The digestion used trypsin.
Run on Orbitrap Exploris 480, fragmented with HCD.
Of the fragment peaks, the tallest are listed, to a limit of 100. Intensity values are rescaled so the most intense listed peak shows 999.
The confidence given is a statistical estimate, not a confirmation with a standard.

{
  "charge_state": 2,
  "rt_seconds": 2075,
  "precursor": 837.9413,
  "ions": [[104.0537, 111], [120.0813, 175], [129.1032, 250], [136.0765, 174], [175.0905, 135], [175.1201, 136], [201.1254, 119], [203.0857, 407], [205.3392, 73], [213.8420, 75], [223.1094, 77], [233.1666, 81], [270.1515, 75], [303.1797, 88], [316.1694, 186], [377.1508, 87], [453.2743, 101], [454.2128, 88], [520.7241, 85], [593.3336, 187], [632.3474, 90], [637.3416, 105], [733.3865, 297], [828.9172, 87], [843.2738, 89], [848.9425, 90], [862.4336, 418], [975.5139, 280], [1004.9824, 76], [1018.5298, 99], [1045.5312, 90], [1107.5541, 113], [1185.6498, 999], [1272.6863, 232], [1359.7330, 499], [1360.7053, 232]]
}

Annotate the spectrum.
175.1201 is y1 +R, 303.1797 is y3 +GA, 632.3474 is y6 +SIE, 733.3865 is y7 +T, 862.4336 is y8 +E, 975.5139 is y9 +L, 1185.6498 is y11 +PL, 593.3336 is y11++, 1272.6863 is y12 +S, 1359.7330 is y13 +S, 203.0857 is b2 +MA, 316.1694 is b3 +I, 175.0905 is a2, 201.1254 is int(IS), 453.2743 is int(PLLE), 104.0537 is Imm-M

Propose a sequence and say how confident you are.
MAISSPLLETSIEGAR
Assignment confidence: 99%
Other contenders: none in contention